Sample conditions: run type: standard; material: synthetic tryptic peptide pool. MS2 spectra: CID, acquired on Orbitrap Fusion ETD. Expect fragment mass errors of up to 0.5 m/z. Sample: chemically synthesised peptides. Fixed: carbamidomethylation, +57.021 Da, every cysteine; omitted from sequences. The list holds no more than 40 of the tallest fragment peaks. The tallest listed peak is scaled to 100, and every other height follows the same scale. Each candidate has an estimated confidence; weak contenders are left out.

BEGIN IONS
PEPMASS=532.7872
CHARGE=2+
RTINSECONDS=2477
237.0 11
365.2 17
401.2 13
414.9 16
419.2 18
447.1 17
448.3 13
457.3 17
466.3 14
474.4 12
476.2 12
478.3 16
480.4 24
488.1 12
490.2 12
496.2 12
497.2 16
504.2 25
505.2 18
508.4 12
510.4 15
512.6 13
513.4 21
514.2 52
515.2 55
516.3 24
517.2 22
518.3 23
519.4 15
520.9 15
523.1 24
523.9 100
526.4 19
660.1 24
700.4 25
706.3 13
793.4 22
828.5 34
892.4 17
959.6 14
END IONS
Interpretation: TAVSDILKMS [99%]
Chemical formula: C45H81N11O16S
Mass error: +1.4 ppm
Backbone bonds with an ion: 7 of 9
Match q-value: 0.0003
Measured neutral mass: 1063.560 Da
Specificity: one end was not made by the enzyme
Order not fixed by the main ion series: T1-A2, D5-I6
Labelled peaks: parent-18^2+ = 523.9 | b_8 = 828.5 | b_7 = 700.4 | b_9^2+ = 480.4 | y_7 = 793.4 | y_3 = 365.2 | y_8 = 892.4 | b_8^2+ = 414.9 | y_4 = 478.3 | b_9 = 959.6 | y_6 = 706.3 | y_2 = 237.0